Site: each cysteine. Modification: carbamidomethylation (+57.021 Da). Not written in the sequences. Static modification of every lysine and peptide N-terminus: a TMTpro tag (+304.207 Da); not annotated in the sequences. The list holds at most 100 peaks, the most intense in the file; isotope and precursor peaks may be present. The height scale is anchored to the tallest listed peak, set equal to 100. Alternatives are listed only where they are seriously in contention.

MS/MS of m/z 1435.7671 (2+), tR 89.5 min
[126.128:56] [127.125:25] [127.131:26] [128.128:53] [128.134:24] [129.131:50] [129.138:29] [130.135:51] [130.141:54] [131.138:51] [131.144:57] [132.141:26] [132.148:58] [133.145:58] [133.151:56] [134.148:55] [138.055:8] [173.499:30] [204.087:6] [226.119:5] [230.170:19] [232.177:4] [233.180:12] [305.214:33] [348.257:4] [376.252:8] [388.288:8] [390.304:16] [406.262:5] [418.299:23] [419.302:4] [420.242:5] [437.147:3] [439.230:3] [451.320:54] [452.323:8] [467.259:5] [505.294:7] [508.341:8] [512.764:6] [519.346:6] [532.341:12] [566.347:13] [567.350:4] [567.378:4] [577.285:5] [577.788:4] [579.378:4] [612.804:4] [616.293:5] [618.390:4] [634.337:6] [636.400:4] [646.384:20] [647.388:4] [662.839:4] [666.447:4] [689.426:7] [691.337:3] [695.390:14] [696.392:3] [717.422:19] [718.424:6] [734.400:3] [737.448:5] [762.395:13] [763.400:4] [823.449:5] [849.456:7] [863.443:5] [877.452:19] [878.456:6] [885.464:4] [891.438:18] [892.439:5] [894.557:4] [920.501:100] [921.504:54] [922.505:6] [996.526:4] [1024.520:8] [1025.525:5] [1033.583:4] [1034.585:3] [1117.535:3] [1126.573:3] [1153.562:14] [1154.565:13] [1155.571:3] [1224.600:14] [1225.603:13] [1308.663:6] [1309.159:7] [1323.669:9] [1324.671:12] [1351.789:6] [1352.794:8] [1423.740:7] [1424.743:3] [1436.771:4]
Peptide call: INNACFEAVVVTNTIPQEDK - 99%
Modifications: only the fixed ones
Precursor error: +1.9 ppm
Order taken from the database: V10-T14
Ions assigned: 126.13 reporter; 127.13 reporter; 127.13 reporter; 128.13 reporter; 128.13 reporter; 129.13 reporter; 129.14 reporter; 130.14 reporter; 130.14 reporter; 131.14 reporter; 131.14 reporter; 132.14 reporter; 132.15 reporter; 133.15 reporter; 133.15 reporter; 134.15 reporter; 226.12 int(PQ); 305.21 intact tag; 390.30 a1+; 418.30 b1+; 419.30 b1+ isotope; 437.15 int(CFE); 451.32 y1+; 452.32 y1+ isotope; 532.34 b2+; 566.35 y2+; 567.35 y2+ isotope; 618.39 a3+; 646.38 b3+; 647.39 b3+ isotope; 689.43 a4+; 695.39 y3+; 696.39 y3+ isotope; 717.42 b4+; 718.42 b4+ isotope; 823.45 y4+; 849.46 a5+; 877.45 b5+; 878.46 b5+ isotope; 920.50 y5+; 921.50 y5+ isotope; 922.51 y5+ 2nd isotope; 996.53 a6+; 1024.52 b6+; 1025.53 b6+ isotope; 1033.58 y6+; 1034.59 y6+ isotope; 1153.56 b7+; 1154.57 b7+ isotope; 1155.57 b7+ 2nd isotope; 1224.60 b8+; 1225.60 b8+ isotope; 1323.67 b9+; 1324.67 b9+ isotope

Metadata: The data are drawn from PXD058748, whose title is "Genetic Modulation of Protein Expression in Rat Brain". Organism(s): Rattus norvegicus. Enzyme used for proteolysis: trypsin. The measurements used Orbitrap Fusion as the mass spectrometer and HCD for fragmentation.